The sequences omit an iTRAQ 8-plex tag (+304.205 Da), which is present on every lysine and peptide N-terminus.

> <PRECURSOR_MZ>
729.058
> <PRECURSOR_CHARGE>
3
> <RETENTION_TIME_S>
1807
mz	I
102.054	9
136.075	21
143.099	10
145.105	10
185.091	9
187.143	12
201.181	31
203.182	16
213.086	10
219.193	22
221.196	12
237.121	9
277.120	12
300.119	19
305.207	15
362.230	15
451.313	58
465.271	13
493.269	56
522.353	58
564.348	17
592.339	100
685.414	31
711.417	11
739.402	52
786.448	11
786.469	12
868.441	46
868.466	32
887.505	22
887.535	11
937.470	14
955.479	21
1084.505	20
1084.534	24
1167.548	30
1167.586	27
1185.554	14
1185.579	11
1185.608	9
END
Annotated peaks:
451.313	y1+ +K
522.353	y2+ +A
685.414	y3+ +Y
786.469	y4+ +T
887.505	y5+ +T
362.230	b1+ +G
493.269	b2+ +M
592.339	b3+ +V
739.402	b4+ +F
868.466	b5+ +E
955.479	b6+ +S
1084.534	b7+ +E
1185.579	b8+ +T
937.470	b6-H2O+
1167.548	b8-H2O+
465.271	a2+
564.348	a3+
711.417	a4+
102.054	imm(E)
136.075	imm(Y)
Possible identities:
1. GMVFESETITTYAK (almost certain, 99%)
Modifications: only the fixed ones; Formula: C84[13C]14H157N21[15N]2O30S; Intensity explained: 65%; Backbone bonds with an ion: 13 of 13; Organism: Thermococcus eurythermalis; Measured neutral mass: 2184.152 Da; Order not shown by the fragments: none

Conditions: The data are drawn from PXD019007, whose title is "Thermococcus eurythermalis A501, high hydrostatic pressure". The biological material was derived from Thermococcus eurythermalis. Sample conditions: strain: A501; material: cells; medium: Thermococcales rich medium; genome: CP008887-CP008888. Cleavage enzyme: trypsin. The experiment used TripleTOF 5600 as its mass spectrometer.